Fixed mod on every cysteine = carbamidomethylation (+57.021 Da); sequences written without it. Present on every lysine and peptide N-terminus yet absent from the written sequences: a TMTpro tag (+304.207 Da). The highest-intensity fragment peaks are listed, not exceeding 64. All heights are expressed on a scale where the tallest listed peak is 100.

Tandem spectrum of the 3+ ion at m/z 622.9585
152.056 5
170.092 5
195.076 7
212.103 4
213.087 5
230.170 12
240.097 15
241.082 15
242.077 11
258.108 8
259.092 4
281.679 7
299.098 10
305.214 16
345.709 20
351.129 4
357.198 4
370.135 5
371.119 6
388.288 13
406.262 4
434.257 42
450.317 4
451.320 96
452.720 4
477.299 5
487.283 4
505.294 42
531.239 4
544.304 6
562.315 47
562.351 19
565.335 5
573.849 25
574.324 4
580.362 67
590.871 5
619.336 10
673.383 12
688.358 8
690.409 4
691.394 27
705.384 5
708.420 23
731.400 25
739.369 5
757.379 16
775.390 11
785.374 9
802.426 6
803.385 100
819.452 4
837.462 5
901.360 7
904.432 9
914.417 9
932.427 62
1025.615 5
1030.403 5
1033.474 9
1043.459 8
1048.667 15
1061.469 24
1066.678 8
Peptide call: EAGGS[+79.9663]DEEQEK
Match confidence: 99%
Elemental formula: C61[13C]14H122N15[15N]4O33P
Precursor error: -0.2 ppm
Matched intensity: 70%
Bond coverage: 9 of 10
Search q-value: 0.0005
Source protein: RNA polymerase II-associated factor 1 homolog (Paf1, Q8K2T8)
Residues: 390-400
Protein's organism: Mus musculus
Order taken from the database: S5-D6
Annotated peaks: 803.385 -> b6-H3PO4 | 451.320 -> y1 | 580.362 -> y2 | 932.427 -> b7-H3PO4 | 562.315 -> b3 | 505.294 -> b2 | 434.257 -> b1 | 691.394 -> y3-NH3 | 1061.469 -> b8-H3PO4 | 708.420 -> y3 | 345.709 -> y3-H2O++ | 562.351 -> y2-H2O | 305.214 -> whole tag | 240.097 -> int. EQ-H2O | 241.082 -> int. EE-H2O | 619.336 -> b4 | 688.358 -> b5-H3PO4 | 258.108 -> int. EQ | 281.679 -> y2-H2O++ | 901.360 -> b6 | 544.304 -> b3-H2O | 837.462 -> y4 | 477.299 -> a2 | 1030.403 -> b7 | 690.409 -> y3-H2O | 406.262 -> a1 | 487.283 -> b2-H2O | 819.452 -> y4-H2O | 259.092 -> int. EE

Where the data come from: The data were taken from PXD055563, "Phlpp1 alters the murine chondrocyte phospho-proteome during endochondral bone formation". Source species: Mus musculus. The sample: material: chondrocytes; extract: phosphopeptide enriched (Fe-NTA); fraction: 02. Proteins were cut into peptides with trypsin. Instrument used: Orbitrap Fusion Lumos.